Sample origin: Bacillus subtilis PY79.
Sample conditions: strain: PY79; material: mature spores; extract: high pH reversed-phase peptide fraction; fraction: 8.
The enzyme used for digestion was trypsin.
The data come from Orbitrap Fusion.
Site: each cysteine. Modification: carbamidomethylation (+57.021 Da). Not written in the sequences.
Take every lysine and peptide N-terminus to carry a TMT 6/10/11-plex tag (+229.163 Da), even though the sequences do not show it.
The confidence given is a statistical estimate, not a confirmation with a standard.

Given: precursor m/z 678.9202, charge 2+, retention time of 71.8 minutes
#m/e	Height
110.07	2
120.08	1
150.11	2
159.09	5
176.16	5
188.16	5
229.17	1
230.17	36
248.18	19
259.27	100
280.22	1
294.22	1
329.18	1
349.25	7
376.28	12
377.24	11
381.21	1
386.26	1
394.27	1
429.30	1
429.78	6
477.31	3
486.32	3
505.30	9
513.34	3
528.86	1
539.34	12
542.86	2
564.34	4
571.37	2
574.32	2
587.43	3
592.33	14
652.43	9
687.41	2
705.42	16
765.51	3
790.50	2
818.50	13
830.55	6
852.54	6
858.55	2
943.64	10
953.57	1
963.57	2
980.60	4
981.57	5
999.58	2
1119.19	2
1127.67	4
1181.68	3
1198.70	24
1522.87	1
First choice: FQSLLYK
Conf.: 99%
Mods: only the fixed ones | Molecular formula: C60[13C]8H107N11[15N]2O15 | Precursor error: +2.9 ppm | Bond coverage: 6 of 6 | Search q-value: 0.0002 | From protein: Uncharacterized protein YjcP (yjcP, O31638) | Taxon: Bacillus subtilis | Residues whose order the peaks leave open: none
Fragment matches:
- F immonium, 120.08
- cleaved tag, 230.17
- internal QSL, 329.18
- a1, 349.25
- y1, 376.28
- b1, 377.24
- a2, 477.31
- b2, 505.30
- y2, 539.34
- a3, 564.34
- b3-H2O, 574.32
- b3, 592.33
- y3, 652.43
- b4-H2O, 687.41
- b4, 705.42
- y4, 765.51
- a5, 790.50
- b5, 818.50
- y5, 852.54
- a6, 953.57
- y6-NH3, 963.57
- y6, 980.60
- b6, 981.57